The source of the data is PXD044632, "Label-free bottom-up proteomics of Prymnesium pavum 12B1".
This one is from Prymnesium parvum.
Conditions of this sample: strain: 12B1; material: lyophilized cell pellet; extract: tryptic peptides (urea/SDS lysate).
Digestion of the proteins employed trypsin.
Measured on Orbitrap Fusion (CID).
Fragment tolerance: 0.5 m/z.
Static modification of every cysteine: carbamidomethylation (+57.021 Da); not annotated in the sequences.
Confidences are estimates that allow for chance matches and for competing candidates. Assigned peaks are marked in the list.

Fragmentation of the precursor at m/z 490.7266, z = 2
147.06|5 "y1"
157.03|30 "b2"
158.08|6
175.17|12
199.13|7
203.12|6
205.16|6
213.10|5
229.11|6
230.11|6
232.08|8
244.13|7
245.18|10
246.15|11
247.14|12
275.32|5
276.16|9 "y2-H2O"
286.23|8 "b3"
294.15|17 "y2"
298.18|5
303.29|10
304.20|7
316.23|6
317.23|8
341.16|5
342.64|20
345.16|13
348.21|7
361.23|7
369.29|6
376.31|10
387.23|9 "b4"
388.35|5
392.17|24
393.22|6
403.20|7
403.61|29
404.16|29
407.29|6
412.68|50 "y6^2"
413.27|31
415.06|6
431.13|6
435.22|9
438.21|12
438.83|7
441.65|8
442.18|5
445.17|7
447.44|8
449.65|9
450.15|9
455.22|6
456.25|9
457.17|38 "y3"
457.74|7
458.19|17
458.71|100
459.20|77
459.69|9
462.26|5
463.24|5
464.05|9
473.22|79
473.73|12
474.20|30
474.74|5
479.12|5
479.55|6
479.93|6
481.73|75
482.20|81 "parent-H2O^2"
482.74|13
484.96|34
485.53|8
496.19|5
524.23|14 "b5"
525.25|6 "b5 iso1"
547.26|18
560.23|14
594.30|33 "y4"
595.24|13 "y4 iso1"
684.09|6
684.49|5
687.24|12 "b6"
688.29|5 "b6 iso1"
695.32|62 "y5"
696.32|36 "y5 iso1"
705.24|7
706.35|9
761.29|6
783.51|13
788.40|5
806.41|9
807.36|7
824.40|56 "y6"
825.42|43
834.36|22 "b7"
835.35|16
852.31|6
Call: GVETHYM[Oxidation]K
P(correct): 0.99
Not ruled out: none in contention
Molecular formula: C42H65N11O14S
Calculated mass: 979.4433 Da
Error: -4.8 ppm
Bond coverage: 6 of 7
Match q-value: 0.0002
Protein's organism: Prymnesium parvum